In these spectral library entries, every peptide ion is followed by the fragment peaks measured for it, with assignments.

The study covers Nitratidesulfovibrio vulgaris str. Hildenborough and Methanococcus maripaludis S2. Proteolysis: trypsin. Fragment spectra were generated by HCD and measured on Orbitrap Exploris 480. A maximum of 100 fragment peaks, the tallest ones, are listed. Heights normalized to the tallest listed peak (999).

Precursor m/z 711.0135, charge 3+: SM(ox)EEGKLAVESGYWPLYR
102.055 63 E immonium
110.072 61
120.081 77
129.103 164
130.065 23
136.040 61
136.076 304 Y immonium
143.082 65
143.119 31 AV-CO internal
147.113 25
154.050 137
159.092 341 W immonium
170.061 25
171.077 55 b2-CH4SO
171.114 28 AV internal
175.120 93 y1
183.149 26 PL-CO internal
185.131 22 LA internal
185.166 84
186.124 46 GK internal
191.084 27
193.097 24
200.038 45
201.125 30 VE-CO internal
211.145 23 PL internal
213.161 32
218.049 26
229.119 41 VE internal
235.076 152 b2
274.664 99 y4²⁺
285.158 18
300.121 20 b3-CH4SO
308.125 28 SGY internal
321.156 22 y2-NH3
322.155 25 YW-CO internal
338.183 49 y2
350.150 25 YW internal
359.191 53 y5-NH3²⁺
364.119 49 b3
367.705 43 y5²⁺
417.706 28
431.702 30 b8²⁺
451.269 50 y3
467.241 35
493.161 45 b4
531.297 58 y4-NH3
539.283 28
548.321 999 y4
557.294 27
564.317 21
567.211 18
598.360 35
610.322 24
628.332 37
678.273 28 b6
681.338 19
709.376 22
717.375 23 y5-NH3
727.393 56
734.402 464 y5
753.514 21
773.356 20 b7-H2O
780.406 19
791.364 63 b7
798.407 26 b8-CH4SO
819.919 23
820.438 29
834.410 19 a8
835.435 41
835.697 25
844.404 25
856.441 35
862.398 158 b8
869.438 28
897.467 161 y6
902.457 32
905.483 25
939.977 31 y16-H2O²⁺
943.479 20
948.143 25
948.989 36 y16²⁺
949.486 47 y16²⁺ isotope
954.487 240 y7
961.472 85 b9
963.510 21
985.845 19
1041.519 331 y8
1065.612 34
1066.660 22
1090.512 39 b10
1152.546 39 y9-H2O
1170.564 216 y9
1208.538 37
1216.554 22 b12-H2O
1234.569 58 b12
1269.628 54 y10
1340.669 56 y11
1397.636 48 b13
1453.735 28
1454.761 23
Confidence: near certain